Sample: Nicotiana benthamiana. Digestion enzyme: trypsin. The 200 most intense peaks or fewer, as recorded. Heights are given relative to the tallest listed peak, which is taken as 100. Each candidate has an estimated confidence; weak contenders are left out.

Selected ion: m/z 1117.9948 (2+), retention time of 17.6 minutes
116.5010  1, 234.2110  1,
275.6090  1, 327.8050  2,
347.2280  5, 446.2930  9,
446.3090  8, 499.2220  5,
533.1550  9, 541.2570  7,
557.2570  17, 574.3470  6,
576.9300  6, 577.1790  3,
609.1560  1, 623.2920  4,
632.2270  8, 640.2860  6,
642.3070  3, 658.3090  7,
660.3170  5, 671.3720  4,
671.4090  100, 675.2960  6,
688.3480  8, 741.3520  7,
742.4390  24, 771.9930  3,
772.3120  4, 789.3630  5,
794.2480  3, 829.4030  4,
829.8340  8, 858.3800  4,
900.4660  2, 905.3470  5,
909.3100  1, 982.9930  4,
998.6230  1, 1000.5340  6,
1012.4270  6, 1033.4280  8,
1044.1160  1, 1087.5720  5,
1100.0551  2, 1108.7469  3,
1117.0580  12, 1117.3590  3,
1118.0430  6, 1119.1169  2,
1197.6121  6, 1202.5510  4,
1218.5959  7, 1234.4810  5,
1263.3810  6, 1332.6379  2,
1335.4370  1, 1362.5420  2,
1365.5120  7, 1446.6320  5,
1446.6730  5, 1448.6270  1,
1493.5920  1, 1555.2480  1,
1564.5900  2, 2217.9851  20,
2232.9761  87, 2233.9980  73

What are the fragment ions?
347.2280 y3 +TVK, 446.2930 y4 +V, 574.3470 y5 +Q, 671.4090 y6 +P, 742.4390 y7 +A, 1000.5340 y9 +EE, 1087.5720 y10 +S, 1446.6730 y13 +DED, 789.3630 y14^2+ +M, 557.2570 b5, 658.3090 b6 +T, 1033.4280 b9 +MDE, 1564.5900 b14, 640.2860 b6-H2O, 772.3120 b7-NH3

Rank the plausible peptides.
IVNDDTMDEDSEEAPQVTVK
Reliability: 99%

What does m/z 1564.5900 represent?
You are looking at b14 at m/z 1564.5900, which corresponds to the first 14 residues (IVNDDTMDEDSEEA), charge 1+.

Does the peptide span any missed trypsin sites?
None.

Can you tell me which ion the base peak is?
The peak at m/z 671.4090 comes from y6, that is, the last 6 residues (PQVTVK), charge 1+.

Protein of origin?
KH domain-containing protein At4g18375 (LOC104215751, A0A1U7V720, Nicotiana sylvestris), residues 123 to 142 (shared; other genes: 1).